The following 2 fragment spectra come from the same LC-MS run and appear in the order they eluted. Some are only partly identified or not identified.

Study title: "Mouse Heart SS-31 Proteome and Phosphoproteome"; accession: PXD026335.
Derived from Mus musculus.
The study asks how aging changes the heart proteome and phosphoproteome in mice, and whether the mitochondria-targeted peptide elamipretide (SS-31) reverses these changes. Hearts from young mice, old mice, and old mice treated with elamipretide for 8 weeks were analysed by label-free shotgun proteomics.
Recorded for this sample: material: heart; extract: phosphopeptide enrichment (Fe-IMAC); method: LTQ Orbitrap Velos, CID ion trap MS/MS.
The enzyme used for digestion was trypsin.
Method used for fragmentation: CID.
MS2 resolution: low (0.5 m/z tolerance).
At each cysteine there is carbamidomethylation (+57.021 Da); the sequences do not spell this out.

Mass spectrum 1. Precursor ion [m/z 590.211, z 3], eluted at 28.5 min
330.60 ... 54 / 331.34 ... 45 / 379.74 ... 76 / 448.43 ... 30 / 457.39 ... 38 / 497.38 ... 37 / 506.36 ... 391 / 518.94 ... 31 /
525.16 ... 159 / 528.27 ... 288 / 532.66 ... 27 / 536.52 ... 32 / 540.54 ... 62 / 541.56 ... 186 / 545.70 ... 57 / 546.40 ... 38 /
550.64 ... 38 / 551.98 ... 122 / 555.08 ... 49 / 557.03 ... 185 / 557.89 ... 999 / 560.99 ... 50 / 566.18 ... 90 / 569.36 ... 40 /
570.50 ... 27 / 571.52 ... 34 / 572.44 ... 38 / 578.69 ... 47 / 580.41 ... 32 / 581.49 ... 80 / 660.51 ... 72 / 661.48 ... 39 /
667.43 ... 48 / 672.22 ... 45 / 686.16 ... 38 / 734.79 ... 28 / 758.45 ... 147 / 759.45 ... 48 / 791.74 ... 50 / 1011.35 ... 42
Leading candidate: YHGHS[+79.9663]M[+15.9949]SDPGVS[+79.9663]YR (65%); else YHGHSM[+15.9949]S[+79.9663]DPGVS[+79.9663]YR (25%)
The fragments leave the site open.
Fragment matches under the best match:
457.39 b8-H3PO4²⁺
506.36 b8²⁺ or y4-H3PO4
557.89 precursor-H3PO4³⁺
667.43 b12-H3PO4²⁺
734.79 y12²⁺
758.45 y6
759.45 y6+i
1011.35 b8

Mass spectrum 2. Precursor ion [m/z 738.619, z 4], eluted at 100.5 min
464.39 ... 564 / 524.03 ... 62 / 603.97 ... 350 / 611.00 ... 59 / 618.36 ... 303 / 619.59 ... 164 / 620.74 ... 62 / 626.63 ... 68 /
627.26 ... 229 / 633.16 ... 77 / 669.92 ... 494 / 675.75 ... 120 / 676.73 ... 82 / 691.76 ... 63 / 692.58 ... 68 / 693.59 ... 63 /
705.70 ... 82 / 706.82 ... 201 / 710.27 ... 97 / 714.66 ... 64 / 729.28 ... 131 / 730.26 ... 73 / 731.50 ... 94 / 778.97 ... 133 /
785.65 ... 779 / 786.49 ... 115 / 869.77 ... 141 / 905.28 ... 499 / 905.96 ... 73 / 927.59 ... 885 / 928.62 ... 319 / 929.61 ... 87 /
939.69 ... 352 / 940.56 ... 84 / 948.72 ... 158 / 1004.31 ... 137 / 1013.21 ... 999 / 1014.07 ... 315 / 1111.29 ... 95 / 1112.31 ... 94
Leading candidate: RRGSGS[+79.9663]VDETLFALPAASEPVIPSSAEK (35%); else RRGS[+79.9663]GSVDETLFALPAASEPVIPSSAEK (30%); else RRGSGSVDET[+79.9663]LFALPAASEPVIPSSAEK (25%)
The fragments leave the site open.
Fragment matches under the best match:
603.97 b17³⁺
618.36 y6
675.75 b19³⁺ or b20-H3PO4³⁺
691.76 y14²⁺
729.28 b13²⁺
731.50 y7
778.97 b22³⁺
785.65 b14²⁺
869.77 b16²⁺
905.28 b17²⁺
927.59 y9
928.62 y9+i
939.69 b18-H2O²⁺
948.72 b18²⁺
1004.31 b19-H2O²⁺
1013.21 b19²⁺
1111.29 b21²⁺